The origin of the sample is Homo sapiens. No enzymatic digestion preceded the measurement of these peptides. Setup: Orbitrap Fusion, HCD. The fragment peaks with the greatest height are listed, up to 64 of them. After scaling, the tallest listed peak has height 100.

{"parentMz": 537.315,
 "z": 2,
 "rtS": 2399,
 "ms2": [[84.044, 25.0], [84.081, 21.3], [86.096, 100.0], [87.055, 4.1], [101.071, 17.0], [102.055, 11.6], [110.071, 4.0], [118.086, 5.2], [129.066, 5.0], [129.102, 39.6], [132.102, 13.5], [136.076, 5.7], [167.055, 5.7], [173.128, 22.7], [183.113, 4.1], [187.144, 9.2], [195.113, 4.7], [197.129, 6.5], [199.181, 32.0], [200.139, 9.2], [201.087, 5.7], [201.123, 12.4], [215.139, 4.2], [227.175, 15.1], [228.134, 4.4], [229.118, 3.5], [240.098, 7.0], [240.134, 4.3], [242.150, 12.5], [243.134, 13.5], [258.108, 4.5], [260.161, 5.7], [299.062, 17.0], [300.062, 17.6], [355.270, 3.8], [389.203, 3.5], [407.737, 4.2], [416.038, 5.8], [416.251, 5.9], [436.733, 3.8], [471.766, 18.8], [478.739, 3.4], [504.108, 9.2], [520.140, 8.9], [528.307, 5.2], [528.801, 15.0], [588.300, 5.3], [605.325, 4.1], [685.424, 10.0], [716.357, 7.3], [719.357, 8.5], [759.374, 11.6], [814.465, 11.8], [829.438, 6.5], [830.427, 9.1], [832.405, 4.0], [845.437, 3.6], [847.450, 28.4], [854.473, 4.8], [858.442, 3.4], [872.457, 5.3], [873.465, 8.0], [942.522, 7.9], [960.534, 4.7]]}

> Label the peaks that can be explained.
y1 +L 132.102, y2 +Q 260.161, y3 +E 389.203, y6 +TTQ 719.357, y7 +K 847.450, y8 +L 960.534, b2 +LL 227.175, b3 +K 355.270, b6 +TTQ 685.424, b7 +E 814.465, b7²⁺ 407.737, b8 +Q 942.522, b8²⁺ 471.766, y2-H2O 242.150, y2-NH3 243.134, y7-H2O 829.438, y7-NH3 830.427, a2 199.181, precursor-H2O²⁺ 528.307, precursor-NH3²⁺ 528.801, internal QE-H2O 240.098, internal QE 258.108, Imm-E-H2O 84.044, Imm-K-NH3 84.081, Imm-L/I 86.096, Imm-Q 101.071, Imm-E 102.055

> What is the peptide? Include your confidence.
- LLKTTQEQL (99%)

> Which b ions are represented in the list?
b2, b3, b6, b7 and b8.

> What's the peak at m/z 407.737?
m/z 407.737 represents b7²⁺, namely the first 7 residues (LLKTTQE), charge 2+.

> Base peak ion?
mz=86.096; ion=Imm-L/I; description=the immonium ion of leucine or isoleucine

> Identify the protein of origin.
Ribosome-binding protein 1 (RRBP1, Q9P2E9), residues 1373 to 1381.